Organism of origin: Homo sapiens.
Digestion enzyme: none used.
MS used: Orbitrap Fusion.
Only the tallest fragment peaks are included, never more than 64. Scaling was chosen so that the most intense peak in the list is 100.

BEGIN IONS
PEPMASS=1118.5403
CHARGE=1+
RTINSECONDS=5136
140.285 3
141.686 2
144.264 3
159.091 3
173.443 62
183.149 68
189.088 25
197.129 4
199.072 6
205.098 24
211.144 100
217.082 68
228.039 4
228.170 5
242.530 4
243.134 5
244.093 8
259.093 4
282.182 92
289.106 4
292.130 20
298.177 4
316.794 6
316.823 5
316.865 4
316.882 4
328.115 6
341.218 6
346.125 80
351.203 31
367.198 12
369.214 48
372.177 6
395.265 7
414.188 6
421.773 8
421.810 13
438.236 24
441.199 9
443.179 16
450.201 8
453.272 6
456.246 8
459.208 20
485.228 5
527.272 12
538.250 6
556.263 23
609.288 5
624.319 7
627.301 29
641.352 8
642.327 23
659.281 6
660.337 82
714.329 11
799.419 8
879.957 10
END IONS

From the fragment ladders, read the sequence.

Given a precursor m/z of 1118.5403 and a charge of 1+, the neutral mass equals 1117.533 Da.

y ions, from the C-terminus, starting at water plus a proton (19.018):
y1 205.098: +186.080 = W
y2 292.130: +87.032 = S
y4 450.201: +158.071 = maybe A + S, or G + T; order not shown
y6 660.337: +210.136 = maybe L/I + P; order not shown
Delta mass, final y ion to intact peptide (MH+): 458.20 = a stretch that the mass alone does not identify

b ions read from the N-terminal end; the starting point is a proton (1.007):
b2 217.082: +216.075 = maybe C + L/I, or D + T, or E + S; order not shown
b3 346.125: +129.043 = E
b4 459.208: +113.083 = L/I
b5 556.263: +97.055 = P

Across the two ladders, b 556.263 to the complement of y 450.201: 113.08 = L/I

So far the sequence reads {216.075}ELPL{158.071}SW, with masses in place of the unread parts. Each L may be isoleucine.

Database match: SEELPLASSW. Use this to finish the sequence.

- SE: calculated 216.075, observed 216.075
- AS: calculated 158.069, observed 158.071
Whole peptide: calculated 1117.529 Da, measured 1117.533.

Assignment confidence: secure
Peak identities: 205.098: y1; 292.130: y2; 450.201: y4; 660.337: y6; 217.082: b2; 346.125: b3; 459.208: b4; 556.263: b5; 642.327: y6-H2O; 538.250: b5-H2O; 189.088: a2; 282.182: int. PLA; 369.214: int. PLAS; 372.177: int. EEL; 395.265: int. LPLA; 453.272: int. ELPL; 456.246: int. PLASS; 159.091: imm W